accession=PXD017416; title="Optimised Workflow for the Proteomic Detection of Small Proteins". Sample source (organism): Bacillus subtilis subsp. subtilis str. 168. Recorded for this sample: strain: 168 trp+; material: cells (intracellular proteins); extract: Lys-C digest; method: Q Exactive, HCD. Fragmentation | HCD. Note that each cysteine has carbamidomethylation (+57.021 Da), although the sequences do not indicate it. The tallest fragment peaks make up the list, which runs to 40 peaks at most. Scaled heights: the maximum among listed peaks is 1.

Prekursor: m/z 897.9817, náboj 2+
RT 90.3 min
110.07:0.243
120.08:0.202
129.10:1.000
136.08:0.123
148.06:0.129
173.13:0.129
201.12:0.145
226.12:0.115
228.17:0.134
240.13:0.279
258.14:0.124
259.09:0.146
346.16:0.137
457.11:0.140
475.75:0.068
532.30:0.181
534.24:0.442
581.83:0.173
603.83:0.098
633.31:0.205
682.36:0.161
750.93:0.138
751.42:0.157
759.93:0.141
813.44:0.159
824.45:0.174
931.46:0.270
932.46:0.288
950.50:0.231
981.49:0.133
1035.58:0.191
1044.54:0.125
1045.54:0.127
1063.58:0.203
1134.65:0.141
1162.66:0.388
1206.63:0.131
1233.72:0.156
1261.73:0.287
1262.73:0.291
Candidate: ISDDIIRHIVVKEEE, probability 99%
Mods: none
Chemical formula: C78H131N21O27
Calculated mass: 1793.9523 Da
Explained intensity: 62%
Bonds covered: 8 of 14
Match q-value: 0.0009
Residues whose order the peaks leave open: I1-S2, D3-R7, K12-E13
Ion assignments: 534.24 = y4; 1162.66 = b10; 1262.73 = b11+i; 1261.73 = b11; 240.13 = internal-KE-H2O; 110.07 = H immonium; 950.50 = b8; 633.31 = y5; 1063.58 = b9; 1035.58 = a9; 532.30 = b9^2; 824.45 = b14^2; 581.83 = b10^2; 813.44 = b7; 751.42 = b13-NH3^2; 1233.72 = a11; 259.09 = y2-H2O; 201.12 = b2; 1134.65 = a10; 759.93 = b13^2; 750.93 = b13-H2O^2; 228.17 = internal-VK; 173.13 = a2; 148.06 = y1; 258.14 = internal-KE; 475.75 = b8^2